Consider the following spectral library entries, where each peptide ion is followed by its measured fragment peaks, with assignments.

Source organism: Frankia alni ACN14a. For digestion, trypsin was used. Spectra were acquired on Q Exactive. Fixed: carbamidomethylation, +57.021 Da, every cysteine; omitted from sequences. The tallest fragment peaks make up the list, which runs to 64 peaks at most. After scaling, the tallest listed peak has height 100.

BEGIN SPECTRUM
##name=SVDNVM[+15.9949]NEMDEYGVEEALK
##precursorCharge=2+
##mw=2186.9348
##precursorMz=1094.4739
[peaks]
<159.113, 43> a2
<175.118, 10>
<186.123, 11> internal-NV-CO
<187.108, 39> b2
<202.081, 9> internal-DN-CO
<213.159, 9>
<214.118, 11> internal-NV
<230.077, 39> internal-DN
<241.154, 12>
<260.197, 24> y2
<262.085, 13> internal-M[+15.9949]N
<284.123, 8> b3-H2O
<302.134, 20> b3
<312.118, 8> internal-EEA-H2O
<329.146, 30> internal-VDN
<330.128, 12> internal-EEA
<331.234, 38> y3
<361.153, 8> internal-NVM[+15.9949]
<371.156, 18>
<381.138, 9>
<388.181, 9> a4
<391.128, 15> internal-M[+15.9949]NE
<398.166, 14> b4-H2O
<399.153, 16> b4-NH3
<416.177, 45> b4
<417.167, 8>
<442.263, 8> y4-H2O
<452.212, 8>
<459.153, 8>
<460.276, 40> y4
<470.223, 30>
<476.178, 13> internal-DNVM[+15.9949]
<480.205, 12>
<487.249, 20> a5
<497.234, 13> b5-H2O
<498.220, 32> b5-NH3
<515.246, 51> b5
<571.312, 13> y5-H2O
<581.256, 10>
<589.320, 71> y5
<644.270, 8> b6-H2O
<645.258, 12> b6-NH3
<662.282, 11> b6
<688.388, 15> y6
<719.262, 11>
<745.409, 91> y7
<759.293, 9> b7-NH3
<824.330, 8>
<888.342, 13> b8-NH3
<905.367, 9> b8
<908.473, 58> y8
<1019.520, 16>
<1037.519, 51> y9
<1152.541, 79> y10
<1283.582, 100> y11
<1394.604, 14> y12-H2O
<1412.625, 45> y12
<1509.631, 12> y13-NH3
<1526.673, 76> y13
<1527.658, 47>
<1609.704, 55> y14-CH4SO
<1656.684, 9> y14-NH3
<1673.701, 77> y14
<1772.766, 10> y15
END SPECTRUM
Estimated confidence: 99%

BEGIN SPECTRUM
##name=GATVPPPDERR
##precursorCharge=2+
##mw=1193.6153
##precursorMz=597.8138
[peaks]
<84.081, 3>
<86.097, 2>
<91.058, 3>
<110.072, 3>
<112.087, 2> Imm-R-NH3
<129.102, 11>
<159.077, 3>
<173.092, 3> internal-AT
<173.129, 4>
<175.119, 25> y1
<185.092, 7>
<212.103, 33> b3-H2O
<216.719, 4>
<230.114, 50> b3
<232.140, 3>
<266.151, 3>
<283.177, 13>
<287.008, 3>
<288.203, 9>
<301.187, 4> a4
<302.946, 2>
<311.171, 19> b4-H2O
<329.180, 4> b4
<331.220, 10> y2
<357.067, 8>
<358.066, 4>
<359.066, 7>
<385.201, 23> y6++
<407.192, 9> internal-PPPD
<424.721, 8> y7-H2O++
<425.220, 8> y7-H2O++ 13C
<433.728, 100> y7++
<444.223, 3>
<460.261, 12> y3
<483.263, 3> y8++
<536.235, 4> internal-PPPDE
<588.809, 3> p-H2O++
<589.301, 3> p-NH3++
<672.346, 3> y5
<674.325, 8>
<692.337, 12> internal-PPPDER
<710.349, 3>
<746.388, 3>
<751.389, 7> y6-H2O
<769.392, 10> y6
<777.336, 8>
<848.440, 25> y7-H2O
<850.422, 3>
<866.448, 39> y7
<909.448, 3>
END SPECTRUM
Estimated confidence: 99%

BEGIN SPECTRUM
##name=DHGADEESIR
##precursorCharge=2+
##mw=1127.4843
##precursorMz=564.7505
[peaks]
<84.082, 5>
<91.058, 4>
<110.072, 30> Imm-H
<112.087, 4> Imm-R-NH3
<129.102, 5>
<149.045, 3>
<166.062, 6>
<167.056, 5>
<175.119, 23> y1
<186.087, 5>
<195.087, 5> internal-HG
<215.865, 12>
<225.099, 29> a2
<235.083, 12> b2-H2O
<236.066, 15>
<237.135, 6>
<253.093, 95> b2
<288.203, 4> y2
<292.102, 6> b3-H2O
<310.115, 14> b3
<375.237, 10> y3
<432.226, 6>
<460.951, 6>
<478.964, 4>
<504.279, 5> y4
<507.232, 23> y9++
<525.233, 12>
<532.295, 4>
<538.224, 4>
<547.229, 18>
<555.747, 18> p-H2O++
<633.318, 15> y5
<748.346, 12> y6
<819.385, 20> y7
<876.407, 100> y8
<1167.083, 4>
END SPECTRUM
Estimated confidence: 99%